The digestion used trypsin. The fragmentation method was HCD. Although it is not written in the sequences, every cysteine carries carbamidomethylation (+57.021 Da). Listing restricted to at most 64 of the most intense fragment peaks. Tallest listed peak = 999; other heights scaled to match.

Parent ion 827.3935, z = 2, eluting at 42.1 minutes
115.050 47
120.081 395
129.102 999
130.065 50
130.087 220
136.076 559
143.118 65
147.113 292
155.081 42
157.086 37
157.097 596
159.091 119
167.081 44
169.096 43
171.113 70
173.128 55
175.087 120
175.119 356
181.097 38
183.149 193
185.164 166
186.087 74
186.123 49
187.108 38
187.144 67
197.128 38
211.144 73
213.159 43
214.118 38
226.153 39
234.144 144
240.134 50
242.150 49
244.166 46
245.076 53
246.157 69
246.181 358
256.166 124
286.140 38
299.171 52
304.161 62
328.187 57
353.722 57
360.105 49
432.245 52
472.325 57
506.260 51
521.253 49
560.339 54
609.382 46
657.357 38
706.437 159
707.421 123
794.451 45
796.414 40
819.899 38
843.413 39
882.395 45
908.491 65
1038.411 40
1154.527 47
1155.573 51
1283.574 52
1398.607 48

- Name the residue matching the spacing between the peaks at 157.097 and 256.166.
  gap=99.069; residue=valine (V); residue mass=99.068

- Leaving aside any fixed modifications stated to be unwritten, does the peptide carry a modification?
  Yes. What should be reported: carbamylation on the N-terminus.

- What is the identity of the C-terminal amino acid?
  K (lysine).

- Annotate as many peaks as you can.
  y1 at 147.113; y2 at 246.181; y4 at 432.245; y5 at 560.339; y7 at 794.451; y8 at 908.491; y12 at 1398.607; b1 at 157.097; b2 at 256.166; y1-NH3 at 130.087; a1 at 129.102; internal DE at 245.076; internal ADV at 286.140; internal DED at 360.105; F immonium at 120.081

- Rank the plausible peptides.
  (+43.01)-LVDEDMNSFKADVK
Assignment confidence: 99%

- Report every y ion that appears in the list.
  y1, y2, y4, y5, y7, y8 and y12.

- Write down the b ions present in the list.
  b1 and b2.

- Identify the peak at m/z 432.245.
  The peak at m/z 432.245 belongs to y4, i.e. the last 4 residues (ADVK), charge 1+.

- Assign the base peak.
  Identity of m/z 129.102: a1 - the first residue (L), charge 1+, minus CO.